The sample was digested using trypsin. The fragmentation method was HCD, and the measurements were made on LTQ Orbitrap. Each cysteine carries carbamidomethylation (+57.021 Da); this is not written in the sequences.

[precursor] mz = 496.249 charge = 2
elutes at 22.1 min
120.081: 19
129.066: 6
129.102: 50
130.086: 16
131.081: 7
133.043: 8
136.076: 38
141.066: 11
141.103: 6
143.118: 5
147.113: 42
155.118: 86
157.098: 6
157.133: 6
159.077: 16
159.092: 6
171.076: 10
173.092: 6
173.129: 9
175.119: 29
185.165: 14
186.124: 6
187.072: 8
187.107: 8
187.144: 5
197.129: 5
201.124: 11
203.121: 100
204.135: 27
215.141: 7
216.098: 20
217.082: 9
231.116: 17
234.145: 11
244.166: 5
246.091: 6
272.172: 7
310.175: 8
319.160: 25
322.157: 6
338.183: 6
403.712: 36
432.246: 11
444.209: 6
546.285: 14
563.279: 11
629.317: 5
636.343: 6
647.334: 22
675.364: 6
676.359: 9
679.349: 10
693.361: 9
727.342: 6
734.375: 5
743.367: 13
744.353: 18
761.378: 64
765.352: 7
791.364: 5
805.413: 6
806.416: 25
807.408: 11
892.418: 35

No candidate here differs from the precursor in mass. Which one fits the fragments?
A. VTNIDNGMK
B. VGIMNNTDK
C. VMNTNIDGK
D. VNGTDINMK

Answer: C
Matched b and y ion counts: 4 for A, 4 for B, 9 for C and 2 for D.

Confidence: 99%
Explained peaks:
129.102,y1-18
130.086,y1-17
147.113,y1
186.124,y2-18
187.107,y2-17
203.121,a2
204.135,y2
216.098,internal-NT
231.116,b2
246.091,internal-MN
319.160,y3
432.246,y4
444.209,internal-TNID
546.285,y5
647.334,y6
743.367,y7-18
744.353,y7-17
761.378,y7
892.418,y8